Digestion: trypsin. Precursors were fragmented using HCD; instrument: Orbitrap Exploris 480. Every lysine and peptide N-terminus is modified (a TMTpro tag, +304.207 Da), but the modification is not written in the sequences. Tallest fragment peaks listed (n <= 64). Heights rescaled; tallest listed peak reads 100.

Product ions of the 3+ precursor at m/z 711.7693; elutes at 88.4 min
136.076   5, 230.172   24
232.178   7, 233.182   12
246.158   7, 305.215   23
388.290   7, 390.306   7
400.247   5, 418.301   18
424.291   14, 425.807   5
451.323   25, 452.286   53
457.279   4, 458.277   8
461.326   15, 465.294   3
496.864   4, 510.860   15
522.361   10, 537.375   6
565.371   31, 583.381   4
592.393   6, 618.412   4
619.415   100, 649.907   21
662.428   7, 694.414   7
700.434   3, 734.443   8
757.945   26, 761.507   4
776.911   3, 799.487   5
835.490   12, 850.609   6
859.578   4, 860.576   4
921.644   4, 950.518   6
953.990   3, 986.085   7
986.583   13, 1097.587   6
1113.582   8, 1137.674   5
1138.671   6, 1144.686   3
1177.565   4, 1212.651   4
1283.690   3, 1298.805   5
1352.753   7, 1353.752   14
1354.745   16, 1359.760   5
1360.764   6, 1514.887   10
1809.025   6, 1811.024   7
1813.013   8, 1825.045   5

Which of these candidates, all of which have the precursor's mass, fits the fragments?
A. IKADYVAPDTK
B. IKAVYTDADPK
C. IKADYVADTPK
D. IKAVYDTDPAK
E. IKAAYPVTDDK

The answer is D.

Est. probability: 99%
Explained peaks:
mz,ion
619.415,y3
757.945,b8^2+
451.323,y1
305.215,intact tag
649.907,b6^2+
418.301,b1
461.326,b3^2+
510.860,b4^2+
835.490,y5
1514.887,b8
522.361,y2
734.443,y4
1113.582,y7
390.306,a1
592.393,b5^2+
950.518,y6
850.609,b2
136.076,imm Y
425.807,b2^2+
1298.805,b6
583.381,b5-H2O^2+
921.644,b3
1212.651,y8
1283.690,y9
700.434,b7^2+